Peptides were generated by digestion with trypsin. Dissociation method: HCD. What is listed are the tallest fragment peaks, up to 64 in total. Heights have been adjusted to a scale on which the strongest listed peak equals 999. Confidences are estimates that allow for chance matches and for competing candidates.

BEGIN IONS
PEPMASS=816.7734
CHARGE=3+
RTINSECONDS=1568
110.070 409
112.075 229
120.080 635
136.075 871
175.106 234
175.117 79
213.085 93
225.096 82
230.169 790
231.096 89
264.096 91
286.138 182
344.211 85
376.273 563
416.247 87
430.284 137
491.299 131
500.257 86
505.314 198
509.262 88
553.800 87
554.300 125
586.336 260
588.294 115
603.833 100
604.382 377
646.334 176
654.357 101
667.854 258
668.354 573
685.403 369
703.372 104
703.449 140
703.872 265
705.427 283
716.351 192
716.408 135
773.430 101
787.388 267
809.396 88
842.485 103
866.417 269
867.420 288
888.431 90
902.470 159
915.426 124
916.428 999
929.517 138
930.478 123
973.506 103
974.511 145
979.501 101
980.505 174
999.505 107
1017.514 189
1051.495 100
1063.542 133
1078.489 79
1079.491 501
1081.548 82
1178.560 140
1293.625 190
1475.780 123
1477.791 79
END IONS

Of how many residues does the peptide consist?
17 residues in total.

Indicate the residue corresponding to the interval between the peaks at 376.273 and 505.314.
The interval measures 129.041 and matches glutamate (E), residue mass 129.043.

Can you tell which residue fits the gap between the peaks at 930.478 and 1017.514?
It works out to 87.036, which fits serine (S) (residue mass 87.032).

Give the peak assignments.
376.273	y1 +K[TMT6plex]
505.314	y2 +E
604.382	y3 +V
705.427	y4 +T
842.485	y5 +H
929.517	y6 +S
344.211	b1 +[TMT6plex]-N
586.336	b3 +IE
685.403	b4 +V
930.478	b6 +MN
1017.514	b7 +S
1293.625	b9 +FE
999.505	b7-H2O
110.070	Imm-H
120.080	Imm-F
230.169	intact tag

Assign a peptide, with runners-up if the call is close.
[TMT6plex]-NIEVMNSFELLSHTVEK[TMT6plex], very high, 99%

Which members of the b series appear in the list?
b1, b3, b4, b6, b7 and b9.

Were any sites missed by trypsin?
There are none.